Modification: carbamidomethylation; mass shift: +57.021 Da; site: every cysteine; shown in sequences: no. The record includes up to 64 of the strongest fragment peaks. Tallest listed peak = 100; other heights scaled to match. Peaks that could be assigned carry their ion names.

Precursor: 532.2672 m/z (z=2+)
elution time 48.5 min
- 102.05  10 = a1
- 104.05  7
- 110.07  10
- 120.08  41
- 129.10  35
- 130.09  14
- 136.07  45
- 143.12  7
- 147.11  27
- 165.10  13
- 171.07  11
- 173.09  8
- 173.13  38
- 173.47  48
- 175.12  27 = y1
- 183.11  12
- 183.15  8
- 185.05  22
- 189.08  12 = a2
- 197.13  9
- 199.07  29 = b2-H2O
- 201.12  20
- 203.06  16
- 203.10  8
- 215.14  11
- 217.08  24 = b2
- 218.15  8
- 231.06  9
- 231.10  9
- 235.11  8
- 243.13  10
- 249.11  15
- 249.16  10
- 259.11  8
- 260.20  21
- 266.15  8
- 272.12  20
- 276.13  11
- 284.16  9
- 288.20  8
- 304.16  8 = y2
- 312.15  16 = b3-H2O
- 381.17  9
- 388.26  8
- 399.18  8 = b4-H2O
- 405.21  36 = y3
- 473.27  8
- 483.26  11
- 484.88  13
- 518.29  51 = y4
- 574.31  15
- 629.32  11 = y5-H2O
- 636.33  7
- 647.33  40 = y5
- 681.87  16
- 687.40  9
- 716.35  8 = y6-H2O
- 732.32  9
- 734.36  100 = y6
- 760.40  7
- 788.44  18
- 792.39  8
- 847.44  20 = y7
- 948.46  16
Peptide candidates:
- ESLSELTER 0.99
PTMs: none
Precursor mass error: +0.5 ppm
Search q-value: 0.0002
Observed mass: 1062.520 Da

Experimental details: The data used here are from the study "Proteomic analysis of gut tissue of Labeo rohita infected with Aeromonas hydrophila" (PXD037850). Sample species: Labeo rohita. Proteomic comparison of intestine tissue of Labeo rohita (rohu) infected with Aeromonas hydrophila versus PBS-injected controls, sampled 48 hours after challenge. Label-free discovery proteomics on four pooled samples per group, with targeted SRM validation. Digested with trypsin. Note that the data were acquired on Orbitrap Fusion with HCD fragmentation.